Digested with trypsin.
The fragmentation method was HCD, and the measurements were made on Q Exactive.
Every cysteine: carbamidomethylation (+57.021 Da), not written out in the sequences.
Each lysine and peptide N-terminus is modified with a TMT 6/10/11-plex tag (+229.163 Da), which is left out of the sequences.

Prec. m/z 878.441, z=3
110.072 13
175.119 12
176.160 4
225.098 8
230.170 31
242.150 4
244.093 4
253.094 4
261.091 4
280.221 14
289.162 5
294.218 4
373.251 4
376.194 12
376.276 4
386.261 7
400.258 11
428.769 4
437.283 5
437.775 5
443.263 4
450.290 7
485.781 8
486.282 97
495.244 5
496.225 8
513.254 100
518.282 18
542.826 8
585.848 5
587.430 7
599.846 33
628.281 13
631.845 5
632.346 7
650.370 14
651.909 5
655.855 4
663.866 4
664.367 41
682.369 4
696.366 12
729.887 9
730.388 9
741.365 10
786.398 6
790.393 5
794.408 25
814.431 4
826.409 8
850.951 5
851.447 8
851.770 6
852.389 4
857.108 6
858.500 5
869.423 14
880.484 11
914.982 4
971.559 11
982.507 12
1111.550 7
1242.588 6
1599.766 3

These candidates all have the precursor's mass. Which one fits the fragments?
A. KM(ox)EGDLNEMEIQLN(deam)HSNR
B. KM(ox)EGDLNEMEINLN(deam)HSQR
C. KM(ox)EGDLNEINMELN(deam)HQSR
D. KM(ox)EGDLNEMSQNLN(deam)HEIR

Candidate A, KM(ox)EGDLNEMEIQLN(deam)HSNR. Count the b and y ions that match: 16 for A, 11 for B, 7 for C and 9 for D.

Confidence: 99%
Assignments: 513.254 [y4], 230.170 [whole tag], 518.282 [b5^2], 869.423 [y7], 110.072 [immonium H], 628.281 [y5], 696.366 [b8^2], 376.194 [y3], 982.507 [y8], 175.119 [y1], 971.559 [b5-CH4SO], 741.365 [y6], 826.409 [b10^2], 496.225 [y4-NH3], 587.430 [b1], 632.346 [b7^2 M+1], 1111.550 [y9], 857.108 [precursor-CH4SO^3], 1242.588 [y10], 631.845 [b7^2], 495.244 [y4-H2O], 289.162 [y2], 294.218 [b1^2], 852.389 [y7-NH3]